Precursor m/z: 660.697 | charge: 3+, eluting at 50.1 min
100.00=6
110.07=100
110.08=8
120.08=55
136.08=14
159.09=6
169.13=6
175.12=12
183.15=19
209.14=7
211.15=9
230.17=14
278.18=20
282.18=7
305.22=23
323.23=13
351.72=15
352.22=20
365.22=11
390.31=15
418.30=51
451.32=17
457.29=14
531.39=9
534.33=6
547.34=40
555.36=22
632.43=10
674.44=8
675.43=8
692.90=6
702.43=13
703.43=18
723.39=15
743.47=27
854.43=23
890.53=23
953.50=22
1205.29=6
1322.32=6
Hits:
1) (tmtpro)-IEPVFHVMGFSVTGR: 0.99
Matched intensity: 56%
Bonds covered: 8 of 14
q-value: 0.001
Organism: Mus musculus
Observed mass: 1979.069 Da
Peaks accounted for: 175.12 [y1]; 723.39 [y7]; 854.43 [y8]; 953.50 [y9]; 418.30 [b1]; 547.34 [b2]; 743.47 [b4]; 890.53 [b5]; 390.31 [a1]; 110.07 [imm. H]; 120.08 [imm. F]; 305.22 [intact tag]

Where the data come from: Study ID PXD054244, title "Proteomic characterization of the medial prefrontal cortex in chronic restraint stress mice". The sample material stems from Mus musculus. Sample conditions: material: medial prefrontal cortex. enzyme=trypsin. The data come from Orbitrap Fusion Lumos.